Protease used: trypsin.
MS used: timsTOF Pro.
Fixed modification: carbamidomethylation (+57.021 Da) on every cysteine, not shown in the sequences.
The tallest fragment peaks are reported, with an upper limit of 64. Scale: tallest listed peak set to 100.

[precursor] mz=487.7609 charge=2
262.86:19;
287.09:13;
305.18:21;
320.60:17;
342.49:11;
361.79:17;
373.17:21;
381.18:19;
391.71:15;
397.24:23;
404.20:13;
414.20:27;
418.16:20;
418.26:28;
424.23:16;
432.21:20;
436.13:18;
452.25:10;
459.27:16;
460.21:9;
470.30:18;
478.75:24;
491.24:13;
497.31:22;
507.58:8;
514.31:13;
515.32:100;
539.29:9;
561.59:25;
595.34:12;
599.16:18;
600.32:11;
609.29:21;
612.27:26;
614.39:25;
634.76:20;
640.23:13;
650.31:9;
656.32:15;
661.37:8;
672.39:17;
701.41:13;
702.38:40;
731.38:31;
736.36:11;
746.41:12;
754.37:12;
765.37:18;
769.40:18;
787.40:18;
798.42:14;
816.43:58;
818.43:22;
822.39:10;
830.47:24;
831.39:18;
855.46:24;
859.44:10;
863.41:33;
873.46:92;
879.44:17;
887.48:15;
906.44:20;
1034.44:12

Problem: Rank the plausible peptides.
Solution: TGDSVPLSAK
ID confidence: confident
Alternatives: n/a

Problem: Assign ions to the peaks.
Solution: 305.18 = y(3) | 418.26 = y(4) | 515.32 = y(5) | 614.39 = y(6) | 701.41 = y(7) | 816.43 = y(8) | 873.46 = y(9) | 460.21 = b(5) | 497.31 = y(5)-H2O | 798.42 = y(8)-H2O | 855.46 = y(9)-H2O | 478.75 = p-H2O++ | 397.24 = internal-SVPL

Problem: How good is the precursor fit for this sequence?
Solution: Referenced to the computed m/z of 487.7613, the error is -0.8 ppm.